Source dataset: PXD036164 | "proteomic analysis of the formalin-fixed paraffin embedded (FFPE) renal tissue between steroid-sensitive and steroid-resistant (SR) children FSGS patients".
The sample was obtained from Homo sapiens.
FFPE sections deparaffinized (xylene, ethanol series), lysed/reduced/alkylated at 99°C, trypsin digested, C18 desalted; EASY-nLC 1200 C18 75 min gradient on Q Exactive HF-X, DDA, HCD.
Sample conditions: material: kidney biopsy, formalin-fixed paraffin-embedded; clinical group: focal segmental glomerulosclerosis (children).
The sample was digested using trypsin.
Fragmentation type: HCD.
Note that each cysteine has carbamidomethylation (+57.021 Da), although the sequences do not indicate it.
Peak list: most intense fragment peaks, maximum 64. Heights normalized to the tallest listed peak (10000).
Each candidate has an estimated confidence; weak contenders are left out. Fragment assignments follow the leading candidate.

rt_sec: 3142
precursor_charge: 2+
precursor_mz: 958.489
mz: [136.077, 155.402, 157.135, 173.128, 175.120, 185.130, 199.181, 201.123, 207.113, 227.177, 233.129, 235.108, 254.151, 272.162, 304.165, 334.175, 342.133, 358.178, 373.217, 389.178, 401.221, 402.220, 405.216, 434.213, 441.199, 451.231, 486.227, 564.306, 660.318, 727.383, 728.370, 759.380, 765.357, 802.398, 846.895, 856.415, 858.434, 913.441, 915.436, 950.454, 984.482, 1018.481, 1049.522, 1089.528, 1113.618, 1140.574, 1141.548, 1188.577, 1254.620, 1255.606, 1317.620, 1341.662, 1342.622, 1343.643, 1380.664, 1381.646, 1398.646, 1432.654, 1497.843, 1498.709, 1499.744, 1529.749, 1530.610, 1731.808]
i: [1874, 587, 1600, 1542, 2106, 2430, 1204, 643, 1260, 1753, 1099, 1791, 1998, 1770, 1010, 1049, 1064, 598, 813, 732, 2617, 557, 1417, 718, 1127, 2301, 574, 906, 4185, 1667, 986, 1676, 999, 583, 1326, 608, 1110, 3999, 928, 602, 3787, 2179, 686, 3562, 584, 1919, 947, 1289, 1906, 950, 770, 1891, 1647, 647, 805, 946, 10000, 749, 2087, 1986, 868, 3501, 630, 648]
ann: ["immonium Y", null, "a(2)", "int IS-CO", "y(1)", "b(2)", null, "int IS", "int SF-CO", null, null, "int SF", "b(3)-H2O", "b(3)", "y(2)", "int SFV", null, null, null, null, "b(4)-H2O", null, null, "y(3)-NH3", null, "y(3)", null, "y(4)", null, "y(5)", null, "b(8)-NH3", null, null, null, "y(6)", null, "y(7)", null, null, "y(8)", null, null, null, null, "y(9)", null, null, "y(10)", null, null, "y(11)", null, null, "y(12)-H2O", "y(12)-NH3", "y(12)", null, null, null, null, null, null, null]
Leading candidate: AISFVGSNK[Formyl]AGEYIFER
ID confidence: 0.90
Elemental formula: C87H130N22O27; Monoisotopic mass: 1914.9476 Da; Backbone bonds with an ion: 14 of 16; Protein's organism: Homo sapiens; Order not shown by the fragments: A1-I2, F4-V5